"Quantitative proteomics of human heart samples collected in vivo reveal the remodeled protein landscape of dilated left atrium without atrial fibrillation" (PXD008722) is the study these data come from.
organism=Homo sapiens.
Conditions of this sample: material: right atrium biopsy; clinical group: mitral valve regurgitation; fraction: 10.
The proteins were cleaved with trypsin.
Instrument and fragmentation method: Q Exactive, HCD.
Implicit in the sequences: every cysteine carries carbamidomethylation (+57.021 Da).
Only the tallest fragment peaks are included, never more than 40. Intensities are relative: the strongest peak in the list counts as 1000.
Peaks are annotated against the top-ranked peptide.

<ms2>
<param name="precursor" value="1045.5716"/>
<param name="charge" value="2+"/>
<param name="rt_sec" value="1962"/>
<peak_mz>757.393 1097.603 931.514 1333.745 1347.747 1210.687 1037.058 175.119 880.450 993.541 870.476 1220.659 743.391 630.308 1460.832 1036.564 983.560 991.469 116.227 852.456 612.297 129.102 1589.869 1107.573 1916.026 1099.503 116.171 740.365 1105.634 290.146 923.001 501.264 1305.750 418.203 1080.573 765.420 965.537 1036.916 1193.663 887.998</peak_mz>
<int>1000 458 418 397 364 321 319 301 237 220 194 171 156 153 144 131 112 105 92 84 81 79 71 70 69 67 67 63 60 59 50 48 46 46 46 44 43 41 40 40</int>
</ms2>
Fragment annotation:
- 175.119: y1 +R
- 290.146: y2 +D
- 418.203: y3 +Q
- 757.393: y6 +PNK
- 870.476: y7 +I
- 983.560: y8 +L
- 1097.603: y9 +N
- 1210.687: y10 +I
- 1347.747: y11 +H
- 1460.832: y12 +L
- 1589.869: y13 +E
- 887.998: y15(2+) +GK
- 931.514: y16(2+) +S
- 501.264: b5
- 630.308: b6 +E
- 743.391: b7 +L
- 880.450: b8 +H
- 993.541: b9 +I
- 1107.573: b10 +N
- 1220.659: b11 +L
- 1333.745: b12 +I
- 1916.026: b17
- 740.365: y6-NH3
- 1080.573: y9-NH3
- 1193.663: y10-NH3
- 923.001: y16-NH3(2+)
- 612.297: b6-H2O
- 852.456: a8
- 965.537: a9
- 1305.750: a12
- 1036.564: parent-H2O(2+)
- 1037.058: parent-NH3(2+)
Proposed peptides:
#1 LDSGKELHINLIPNKQDR, 0.99
Modified residues: none | Calculated monoisotopic mass: 2089.1280 Da | Explained intensity: 91% | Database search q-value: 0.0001 | Protein: Heat shock protein HSP 90-alpha (HSP90AA1, P07900) | Protein positions: 70-87 | Protein's organism: Homo sapiens | Neutral mass: 2089.129 Da | Residues whose order the peaks leave open: L1-D2, G4-K5, P13-K15